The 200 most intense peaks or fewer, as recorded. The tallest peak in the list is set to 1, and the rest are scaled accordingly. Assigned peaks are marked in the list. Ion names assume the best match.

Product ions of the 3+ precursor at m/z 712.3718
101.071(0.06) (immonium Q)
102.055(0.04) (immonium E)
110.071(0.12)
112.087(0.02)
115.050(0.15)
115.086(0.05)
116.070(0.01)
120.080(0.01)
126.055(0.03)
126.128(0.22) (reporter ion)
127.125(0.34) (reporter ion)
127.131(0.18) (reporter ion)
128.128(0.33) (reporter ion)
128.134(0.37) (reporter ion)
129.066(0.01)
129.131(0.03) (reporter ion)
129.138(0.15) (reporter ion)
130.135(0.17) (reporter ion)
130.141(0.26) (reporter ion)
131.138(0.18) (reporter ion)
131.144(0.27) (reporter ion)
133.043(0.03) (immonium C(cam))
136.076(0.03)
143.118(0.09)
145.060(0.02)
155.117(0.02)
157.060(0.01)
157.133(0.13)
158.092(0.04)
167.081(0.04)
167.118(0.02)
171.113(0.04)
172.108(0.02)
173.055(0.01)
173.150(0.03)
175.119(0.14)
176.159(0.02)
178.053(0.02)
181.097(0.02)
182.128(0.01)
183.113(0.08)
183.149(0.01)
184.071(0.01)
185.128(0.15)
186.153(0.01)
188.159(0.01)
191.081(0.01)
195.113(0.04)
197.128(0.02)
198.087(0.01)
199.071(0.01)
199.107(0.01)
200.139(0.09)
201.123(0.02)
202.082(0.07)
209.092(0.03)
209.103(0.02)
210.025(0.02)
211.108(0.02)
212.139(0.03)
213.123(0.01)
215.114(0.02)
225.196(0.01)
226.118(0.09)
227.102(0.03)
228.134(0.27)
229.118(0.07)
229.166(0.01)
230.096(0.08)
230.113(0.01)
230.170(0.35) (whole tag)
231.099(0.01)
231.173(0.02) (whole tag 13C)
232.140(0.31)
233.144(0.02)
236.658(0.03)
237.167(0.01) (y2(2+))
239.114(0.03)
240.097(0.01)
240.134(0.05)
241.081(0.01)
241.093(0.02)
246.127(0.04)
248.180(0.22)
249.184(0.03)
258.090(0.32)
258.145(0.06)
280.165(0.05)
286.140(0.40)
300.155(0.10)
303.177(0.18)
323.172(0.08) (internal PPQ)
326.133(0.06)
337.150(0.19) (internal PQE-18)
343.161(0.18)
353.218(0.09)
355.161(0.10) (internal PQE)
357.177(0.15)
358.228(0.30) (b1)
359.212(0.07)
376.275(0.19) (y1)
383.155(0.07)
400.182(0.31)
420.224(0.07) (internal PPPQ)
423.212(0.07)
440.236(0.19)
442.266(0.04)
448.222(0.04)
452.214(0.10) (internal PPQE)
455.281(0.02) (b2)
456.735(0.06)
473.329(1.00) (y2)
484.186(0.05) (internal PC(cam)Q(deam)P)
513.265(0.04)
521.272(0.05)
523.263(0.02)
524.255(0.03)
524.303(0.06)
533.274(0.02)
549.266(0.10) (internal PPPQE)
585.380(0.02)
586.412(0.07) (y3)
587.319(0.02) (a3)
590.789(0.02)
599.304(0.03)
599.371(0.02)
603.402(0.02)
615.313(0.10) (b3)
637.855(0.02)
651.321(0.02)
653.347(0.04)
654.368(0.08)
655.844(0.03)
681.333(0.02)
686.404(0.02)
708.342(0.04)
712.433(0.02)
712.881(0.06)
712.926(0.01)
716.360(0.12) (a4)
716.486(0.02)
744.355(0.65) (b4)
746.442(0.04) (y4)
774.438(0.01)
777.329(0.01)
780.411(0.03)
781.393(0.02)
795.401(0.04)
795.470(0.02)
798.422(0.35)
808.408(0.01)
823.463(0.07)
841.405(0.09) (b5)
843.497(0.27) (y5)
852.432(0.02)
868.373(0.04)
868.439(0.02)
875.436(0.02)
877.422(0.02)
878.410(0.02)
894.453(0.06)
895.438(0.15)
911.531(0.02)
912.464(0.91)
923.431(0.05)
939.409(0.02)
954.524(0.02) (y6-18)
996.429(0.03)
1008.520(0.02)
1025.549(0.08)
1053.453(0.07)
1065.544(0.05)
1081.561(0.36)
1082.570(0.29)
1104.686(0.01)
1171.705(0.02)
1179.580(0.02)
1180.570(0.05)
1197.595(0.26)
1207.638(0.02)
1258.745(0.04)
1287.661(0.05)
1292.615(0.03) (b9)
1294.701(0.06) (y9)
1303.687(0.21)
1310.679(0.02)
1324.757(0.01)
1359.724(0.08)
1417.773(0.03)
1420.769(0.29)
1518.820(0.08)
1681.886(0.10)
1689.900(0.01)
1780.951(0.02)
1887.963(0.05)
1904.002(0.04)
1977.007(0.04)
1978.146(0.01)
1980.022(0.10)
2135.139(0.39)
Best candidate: (tmt)-QPC(cam)Q(deam)PPPQEPC(cam)IPK(tmt) (98%)
PTMs: a TMT 6/10/11-plex tag on the N-terminus, carbamidomethylation on C3, deamidation on Q4, carbamidomethylation on C11 and a TMT 6/10/11-plex tag on K14
Calculated mass: 2134.0957 Da
Explained intensity: 38%
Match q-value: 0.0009
Neutral mass: 2134.094 Da
Order not fixed by the main ion series: P6-E9

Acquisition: This one is from Homo sapiens. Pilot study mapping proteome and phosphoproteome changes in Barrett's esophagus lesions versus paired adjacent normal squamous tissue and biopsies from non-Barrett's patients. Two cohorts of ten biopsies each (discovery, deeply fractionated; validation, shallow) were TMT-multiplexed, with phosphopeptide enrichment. Sample conditions: material: esophageal biopsy; multiplexed: Barrett's esophagus, paired adjacent normal and non-Barrett's control biopsies. Digestion enzyme: trypsin. Recorded on Q Exactive HF-X. The software merged each recognised isotope cluster into one peak at charge 1.